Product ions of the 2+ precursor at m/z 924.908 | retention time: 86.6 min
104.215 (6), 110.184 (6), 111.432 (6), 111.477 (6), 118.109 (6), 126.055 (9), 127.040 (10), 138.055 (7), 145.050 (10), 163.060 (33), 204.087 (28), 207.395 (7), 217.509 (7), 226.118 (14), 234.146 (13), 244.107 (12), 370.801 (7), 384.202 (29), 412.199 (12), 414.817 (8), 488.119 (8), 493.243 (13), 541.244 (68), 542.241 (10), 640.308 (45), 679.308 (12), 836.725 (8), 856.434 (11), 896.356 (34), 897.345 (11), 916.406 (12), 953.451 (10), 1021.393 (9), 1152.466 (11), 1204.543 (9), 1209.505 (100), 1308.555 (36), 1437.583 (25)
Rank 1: PAGWQ(+0.98)VGGAQGC(+57.02)GEC(+57.02)VSK (99%)
Elemental formula: C76H117N23O27S2 | Cleavages seen: 9 of 17 | Measured neutral mass: 1847.801 Da | Residues the ladder does not order: P1-G3, G8-Q10, G11-C12, G13-E14, C15-V16, S17-K18
Labelled peaks: 1209.505 is y_12, 541.244 is b_5, 640.308 is b_6, 1308.555 is y_13, 896.356 is y_8, 384.202 is a_4, 1437.583 is y_14, 226.118 is b_3, 493.243 is y_4, 234.146 is y_2, 244.107 is int. GW, 412.199 is b_4, 679.308 is y_6, 916.406 is p-NH3++, 1152.466 is y_11, 953.451 is b_10

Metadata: The sample was prepared from Homo sapiens. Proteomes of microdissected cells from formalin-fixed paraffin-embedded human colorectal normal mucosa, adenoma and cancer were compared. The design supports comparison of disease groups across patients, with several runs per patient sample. Experimental condition: material: colorectal tissue, microdissected cells (FFPE); clinical group: adenoma. The enzyme used for digestion was trypsin. Fragmentation method: HCD.